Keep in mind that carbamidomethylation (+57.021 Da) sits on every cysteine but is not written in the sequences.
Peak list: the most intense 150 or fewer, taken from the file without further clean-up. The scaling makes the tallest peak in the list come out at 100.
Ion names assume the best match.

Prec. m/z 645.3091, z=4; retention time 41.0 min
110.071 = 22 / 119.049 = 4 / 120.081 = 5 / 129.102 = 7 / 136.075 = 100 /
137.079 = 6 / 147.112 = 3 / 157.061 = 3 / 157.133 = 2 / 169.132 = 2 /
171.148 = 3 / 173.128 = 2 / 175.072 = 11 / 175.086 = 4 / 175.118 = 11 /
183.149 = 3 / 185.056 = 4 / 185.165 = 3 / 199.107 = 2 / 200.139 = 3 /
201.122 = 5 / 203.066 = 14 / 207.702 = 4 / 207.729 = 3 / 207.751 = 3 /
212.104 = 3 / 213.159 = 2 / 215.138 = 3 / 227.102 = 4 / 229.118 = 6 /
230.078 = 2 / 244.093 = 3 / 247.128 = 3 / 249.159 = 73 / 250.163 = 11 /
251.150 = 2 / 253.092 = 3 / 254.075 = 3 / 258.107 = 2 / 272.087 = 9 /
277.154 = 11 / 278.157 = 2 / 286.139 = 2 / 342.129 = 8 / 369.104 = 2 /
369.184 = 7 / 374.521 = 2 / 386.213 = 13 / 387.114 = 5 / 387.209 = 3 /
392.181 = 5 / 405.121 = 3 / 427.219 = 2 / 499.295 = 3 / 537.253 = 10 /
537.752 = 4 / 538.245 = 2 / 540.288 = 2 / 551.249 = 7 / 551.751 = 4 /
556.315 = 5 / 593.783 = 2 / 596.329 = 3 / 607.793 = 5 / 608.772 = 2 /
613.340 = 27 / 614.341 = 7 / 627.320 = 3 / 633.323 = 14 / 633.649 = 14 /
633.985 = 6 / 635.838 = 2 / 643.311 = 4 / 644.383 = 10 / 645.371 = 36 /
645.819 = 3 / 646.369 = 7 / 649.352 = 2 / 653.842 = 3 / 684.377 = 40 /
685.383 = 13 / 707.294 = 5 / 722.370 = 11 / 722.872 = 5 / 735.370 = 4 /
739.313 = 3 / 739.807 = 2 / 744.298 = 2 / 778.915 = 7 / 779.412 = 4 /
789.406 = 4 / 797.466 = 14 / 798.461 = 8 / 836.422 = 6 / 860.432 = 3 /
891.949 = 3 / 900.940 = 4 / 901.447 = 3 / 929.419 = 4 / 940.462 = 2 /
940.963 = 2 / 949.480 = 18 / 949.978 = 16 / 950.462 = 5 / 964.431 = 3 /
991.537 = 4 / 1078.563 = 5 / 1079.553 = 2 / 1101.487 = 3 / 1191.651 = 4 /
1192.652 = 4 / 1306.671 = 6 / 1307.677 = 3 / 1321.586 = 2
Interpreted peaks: 175.118 y1 +R, 386.213 y3 +PN, 499.295 y4 +I, 556.315 y5 +G, 613.340 y6 +G, 684.377 y7 +A, 797.466 y8 +L, 991.537 y10 +GH, 1078.563 y11 +S, 1191.651 y12 +L, 596.329 y12++, 1306.671 y13 +D, 653.842 y13++, 722.370 y14++ +H, 778.915 y15++ +L, 836.422 y16++ +D, 900.940 y17++ +E, 949.480 y18++ +P, 633.323 y18+++, 277.154 b2 +YI, 392.181 b3 +D, 369.184 y3-NH3, 891.949 y17-H2O++, 940.462 y18-H2O++, 249.159 a2, 157.061 internal-SS-H2O, 173.128 internal-LS-CO, 175.072 internal-SS, 185.056 internal-DS-H2O, 199.107 internal-PE-CO, 201.122 internal-LS, 203.066 internal-DS, 212.104 internal-PN, 227.102 internal-PE, 229.118 internal-ID, 251.150 internal-LH, 253.092 internal-HD, 342.129 internal-DPE, 405.121 internal-DSSD, 707.294 internal-PEDLHD, 110.071 imm(H), 136.075 imm(Y), 137.079 imm(Y) isotope, 250.163 a2 isotope, 278.157 b2 isotope, 614.341 y6 isotope, 685.383 y7 isotope, 722.872 y14++ isotope, 779.412 y15++ isotope, 901.447 y17++ isotope, 940.963 y18-H2O++ isotope, 949.978 y18++ isotope, 1192.652 y12 isotope, 1307.677 y13 isotope
Rank 1: YIDSSDPEDLHDLSGHLAGGIPNR
Match probability: 99%
Elemental formula: C110H168N32O40; Theoretical neutral mass: 2577.2096 Da; Precursor error: -0.9 ppm; Matched intensity: 69%; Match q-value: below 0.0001; Stretches of unproven order: Y1-I2, S4-D6, G15-H16, P22-N23

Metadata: Protein cleavage by trypsin. The spectra come from Q Exactive, and fragmentation was by HCD.